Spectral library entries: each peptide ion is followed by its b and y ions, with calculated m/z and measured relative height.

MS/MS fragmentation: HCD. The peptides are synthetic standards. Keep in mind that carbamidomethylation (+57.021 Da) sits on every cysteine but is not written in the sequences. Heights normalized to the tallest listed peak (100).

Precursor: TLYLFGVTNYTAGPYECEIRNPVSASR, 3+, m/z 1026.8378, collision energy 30
```
175.119 (10) y(1)+
215.139 (42) b(2)+
333.188 (9) y(3)+
378.202 (57) b(3)+
420.220 (1) y(4)+
491.286 (13) b(4)+
616.341 (6) y(6)+
644.825 (3) y(11)++
695.376 (1) b(6)+
730.384 (3) y(7)+
839.404 (14) y(14)++
867.915 (37) y(15)++
903.434 (25) y(16)++
953.957 (46) y(17)++
1035.489 (32) y(18)++
1092.511 (34) y(19)++
1143.034 (100) y(20)++
1192.569 (22) y(21)++
1221.079 (99) y(22)++
1294.614 (72) y(23)++
1351.156 (19) y(24)++
1432.687 (13) y(25)++
```

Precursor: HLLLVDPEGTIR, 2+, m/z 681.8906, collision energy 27
```
175.119 (4) y(1)+
251.150 (95) b(2)+
364.234 (26) b(3)+
446.272 (5) y(4)+
477.318 (22) b(4)+
576.387 (16) b(5)+
613.361 (1) y(11)++
672.367 (87) y(6)+
691.414 (35) b(6)+
787.394 (27) y(7)+
886.463 (31) y(8)+
917.509 (2) b(8)+
999.547 (38) y(9)+
1112.631 (100) y(10)+
1225.715 (14) y(11)+
```

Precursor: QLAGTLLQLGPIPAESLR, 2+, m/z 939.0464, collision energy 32
```
175.119 (4) y(1)+
242.150 (12) b(2)+
288.203 (2) y(2)+
313.187 (8) b(3)+
370.208 (2) b(4)+
375.235 (7) y(3)+
471.256 (4) b(5)+
504.278 (4) y(4)+
584.340 (7) b(6)+
672.367 (42) y(6)+
697.424 (6) b(7)+
825.483 (4) b(8)+
882.504 (35) y(8)+
938.567 (3) b(9)+
939.526 (100) y(9)+
1052.610 (49) y(10)+
1180.668 (45) y(11)+
1293.753 (35) y(12)+
1406.837 (15) y(13)+
1507.884 (5) y(14)+
1564.906 (12) y(15)+
1635.943 (11) y(16)+
```

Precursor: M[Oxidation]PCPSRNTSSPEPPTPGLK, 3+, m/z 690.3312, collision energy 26
```
147.113 (3) y(1)+
245.095 (16) b(2)+
355.216 (47) y(7)++
405.126 (16) b(3)+
414.271 (18) y(4)+
468.263 (53) y(9)++
480.705 (8) b(8)++
511.779 (11) y(10)++
524.221 (13) b(9)++
567.737 (26) b(10)++
612.372 (8) y(6)+
680.785 (34) b(12)++
709.424 (100) y(7)+
828.361 (5) b(15)++
832.934 (66) y(16)++
838.467 (8) y(8)+
912.949 (24) y(17)++
935.520 (45) y(9)+
961.475 (18) y(18)++
1022.552 (11) y(10)+
1047.435 (8) b(9)+
1109.584 (5) y(11)+
1134.467 (26) b(10)+
1360.562 (11) b(12)+
```

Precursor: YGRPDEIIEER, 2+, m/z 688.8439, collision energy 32
```
175.119 (48) y(1)+
221.092 (5) b(2)+
304.162 (95) y(2)+
377.193 (47) b(3)+
433.204 (7) y(3)+
500.751 (9) y(8)++
537.267 (1) b(9)++
546.288 (9) y(4)+
578.801 (6) y(9)++
589.273 (56) b(5)+
607.312 (3) y(10)++
659.372 (16) y(5)+
718.315 (23) b(6)+
788.415 (47) y(6)+
831.400 (22) b(7)+
903.442 (6) y(7)+
944.484 (26) b(8)+
1000.495 (100) y(8)+
1073.526 (75) b(9)+
1202.569 (26) b(10)+
```

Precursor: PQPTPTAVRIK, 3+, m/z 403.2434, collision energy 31
```
147.113 (5) y(1)+
226.119 (89) b(2)+
258.187 (2) y(4)++
260.197 (3) y(2)+
293.705 (5) y(5)++
323.171 (3) b(3)+
344.229 (2) y(6)++
392.756 (73) y(7)++
416.298 (16) y(3)+
424.219 (44) b(4)+
443.279 (12) y(8)++
491.806 (5) y(9)++
515.366 (42) y(4)+
586.404 (90) y(5)+
622.320 (2) b(6)+
687.451 (61) y(6)+
784.504 (100) y(7)+
885.552 (13) y(8)+
```

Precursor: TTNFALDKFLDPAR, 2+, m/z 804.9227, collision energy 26
```
175.119 (4) y(1)+
317.146 (4) b(3)+
343.209 (100) y(3)+
458.236 (8) y(4)+
464.214 (4) b(4)+
535.251 (8) b(5)+
571.320 (4) y(5)+
646.854 (8) y(11)++
703.875 (21) y(12)++
718.388 (12) y(6)+
763.362 (4) b(7)+
846.483 (12) y(7)+
961.510 (17) y(8)+
1038.526 (4) b(9)+
1074.594 (12) y(9)+
1145.631 (12) y(10)+
1266.636 (46) b(11)+
```

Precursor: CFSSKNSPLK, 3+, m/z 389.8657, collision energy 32
```
147.113 (100) y(1)+
179.128 (10) y(3)++
222.644 (3) y(4)++
260.197 (38) y(2)+
308.106 (24) b(2)+
343.713 (10) y(6)++
357.250 (68) y(3)+
387.229 (27) y(7)++
395.138 (18) b(3)+
406.174 (4) b(7)++
430.745 (49) y(8)++
444.282 (36) y(4)+
511.242 (12) b(9)++
558.325 (41) y(5)+
686.420 (21) y(6)+
773.452 (15) y(7)+
860.484 (11) y(8)+
```

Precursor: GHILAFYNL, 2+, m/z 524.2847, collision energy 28
```
132.102 (17) y(1)+
195.088 (9) b(2)+
246.145 (22) y(2)+
308.172 (16) b(3)+
320.184 (2) b(6)++
401.716 (3) b(7)++
409.208 (3) y(3)+
421.256 (13) b(4)+
492.293 (38) b(5)+
639.361 (100) b(6)+
802.425 (33) b(7)+
916.468 (14) b(8)+
```

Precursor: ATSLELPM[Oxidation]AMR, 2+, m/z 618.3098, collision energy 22
```
173.092 (8) b(2)+
175.119 (3) y(1)+
260.124 (3) b(3)+
311.146 (1) y(5)++
373.208 (7) b(4)+
377.197 (1) y(3)+
432.209 (3) y(7)++
488.751 (3) y(8)++
502.251 (19) b(5)+
524.232 (1) y(4)+
532.267 (13) y(9)++
582.791 (4) y(10)++
615.335 (20) b(6)+
621.285 (100) y(5)+
734.369 (39) y(6)+
863.411 (41) y(7)+
976.495 (8) y(8)+
1063.527 (13) y(9)+
```

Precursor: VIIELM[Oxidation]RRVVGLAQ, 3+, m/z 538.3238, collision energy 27
```
147.076 (37) y(1)+
213.160 (8) b(2)+
218.114 (12) y(2)+
579.842 (1) y(10)++
641.887 (9) b(11)++
644.364 (5) y(11)++
698.429 (50) b(12)++
700.906 (54) y(12)++
733.947 (100) b(13)++
742.457 (3) y(7)+
757.448 (8) y(13)++
```

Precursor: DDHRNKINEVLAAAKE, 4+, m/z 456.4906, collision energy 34
```
148.060 (16) y(1)+
209.618 (3) y(4)++
231.061 (3) b(2)+
245.137 (7) y(5)++
262.614 (1) b(4)++
276.155 (68) y(2)+
301.679 (6) y(6)++
347.193 (46) y(3)+
368.120 (5) b(3)+
374.848 (10) b(9)+++
383.683 (4) b(6)++
407.871 (7) b(10)+++
418.230 (61) y(4)+
440.225 (9) b(7)++
489.267 (94) y(5)+
497.247 (16) b(8)++
524.221 (2) b(4)+
561.768 (100) b(9)++
611.302 (73) b(10)++
638.264 (4) b(5)+
667.844 (10) b(11)++
701.419 (1) y(7)+
703.363 (1) b(12)++
766.359 (3) b(6)+
879.443 (3) b(7)+
```

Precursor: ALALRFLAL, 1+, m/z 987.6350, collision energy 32
```
185.128 (34) b(2)+
256.166 (68) b(3)+
369.250 (13) b(4)+
525.351 (100) b(5)+
619.393 (13) y(5)+
672.419 (32) b(6)+
785.503 (26) b(7)+
856.540 (63) b(8)+
```

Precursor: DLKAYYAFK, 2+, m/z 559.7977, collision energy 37
```
147.113 (63) y(1)+
229.118 (8) b(2)+
294.181 (74) y(2)+
346.176 (3) y(5)++
357.213 (4) b(3)+
365.218 (45) y(3)+
428.250 (24) b(4)+
445.742 (27) y(7)++
502.284 (6) y(8)++
528.282 (38) y(4)+
591.314 (12) b(5)+
691.345 (37) y(5)+
754.377 (8) b(6)+
762.382 (100) y(6)+
825.414 (7) b(7)+
890.477 (33) y(7)+
```